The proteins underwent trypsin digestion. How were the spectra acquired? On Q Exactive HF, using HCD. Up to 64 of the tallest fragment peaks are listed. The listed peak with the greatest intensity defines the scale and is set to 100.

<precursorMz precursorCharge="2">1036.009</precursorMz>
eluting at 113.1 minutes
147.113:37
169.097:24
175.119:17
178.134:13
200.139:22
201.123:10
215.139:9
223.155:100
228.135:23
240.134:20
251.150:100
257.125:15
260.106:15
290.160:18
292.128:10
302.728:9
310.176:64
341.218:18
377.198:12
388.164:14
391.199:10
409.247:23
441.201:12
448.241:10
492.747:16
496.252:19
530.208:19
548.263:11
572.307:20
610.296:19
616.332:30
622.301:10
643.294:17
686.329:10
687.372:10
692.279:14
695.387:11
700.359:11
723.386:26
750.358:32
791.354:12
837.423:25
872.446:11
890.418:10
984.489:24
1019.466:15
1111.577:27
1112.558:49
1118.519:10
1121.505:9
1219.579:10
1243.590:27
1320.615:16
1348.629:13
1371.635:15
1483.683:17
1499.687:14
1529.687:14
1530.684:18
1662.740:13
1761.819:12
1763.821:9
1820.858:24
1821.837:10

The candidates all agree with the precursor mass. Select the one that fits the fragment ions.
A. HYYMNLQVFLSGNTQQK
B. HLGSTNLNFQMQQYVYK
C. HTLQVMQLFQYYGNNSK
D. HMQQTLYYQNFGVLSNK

HLGSTNLNFQMQQYVYK, candidate B. In terms of matched b and y ions, the counts are 1 for A, 24 for B, 1 for C and 2 for D.

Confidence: 99%
Peaks accounted for:
147.11 y1
310.18 y2
409.25 y3
572.31 y4
700.36 y5
1348.63 y10
1763.82 y14
1820.86 y15
251.15 b2
496.25 b5
610.30 b6
723.39 b7
837.42 b8
984.49 b9
492.75 b9^2
1112.56 b10
1243.59 b11
622.30 b11^2
1371.64 b12
686.33 b12^2
1499.69 b13
750.36 b13^2
1662.74 b14
1761.82 b15
290.16 b3-H2O
377.20 b4-H2O
548.26 b10-NH3^2
223.16 a2
695.39 a7
200.14 internal NL-CO
228.14 internal NL
257.13 internal QQ
260.11 internal QM
292.13 internal QY
388.16 internal QMQ
391.20 internal QYV